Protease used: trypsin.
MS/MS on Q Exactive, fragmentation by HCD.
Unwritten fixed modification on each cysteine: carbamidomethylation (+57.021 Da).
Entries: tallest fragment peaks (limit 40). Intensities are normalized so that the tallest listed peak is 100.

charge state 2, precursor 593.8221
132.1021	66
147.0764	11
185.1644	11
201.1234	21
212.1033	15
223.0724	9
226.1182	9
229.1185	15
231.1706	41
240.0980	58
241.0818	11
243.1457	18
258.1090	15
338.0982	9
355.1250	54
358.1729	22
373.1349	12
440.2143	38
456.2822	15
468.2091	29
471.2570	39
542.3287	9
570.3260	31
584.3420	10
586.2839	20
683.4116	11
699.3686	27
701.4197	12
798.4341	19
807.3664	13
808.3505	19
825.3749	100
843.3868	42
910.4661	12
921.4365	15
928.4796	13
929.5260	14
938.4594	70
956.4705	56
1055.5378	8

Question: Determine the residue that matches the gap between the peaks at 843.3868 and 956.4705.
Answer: The gap equals 113.0837 and corresponds to leucine or isoleucine (L/I), which has a residue mass of 113.0841.

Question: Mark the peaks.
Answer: 132.10: y1 +I, 231.17: y2 +V, 701.42: y6, 929.53: y8 +DI, 258.11: b2 +EQ, 373.13: b3 +D, 843.39: b7, 956.47: b8 +L, 1055.54: b9 +V, 683.41: y6-H2O, 240.10: b2-H2O, 241.08: b2-NH3, 355.13: b3-H2O, 468.21: b4-H2O, 825.37: b7-H2O, 938.46: b8-H2O, 928.48: a8, 201.12: int. DI-CO, 229.12: int. DI, 243.15: int. NK, 358.17: int. NKD, 456.28: int. KDLV, 471.26: int. DINK

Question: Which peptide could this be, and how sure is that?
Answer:
  EQDINKDLVI [confident, 99%]

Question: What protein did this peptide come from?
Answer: SPARC (Sparc, P07214), residues 293 to 302.

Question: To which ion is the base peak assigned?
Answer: At m/z 825.3749 the ion is b7-H2O, which denotes the first 7 residues (EQDINKD), charge 1+ after loss of water.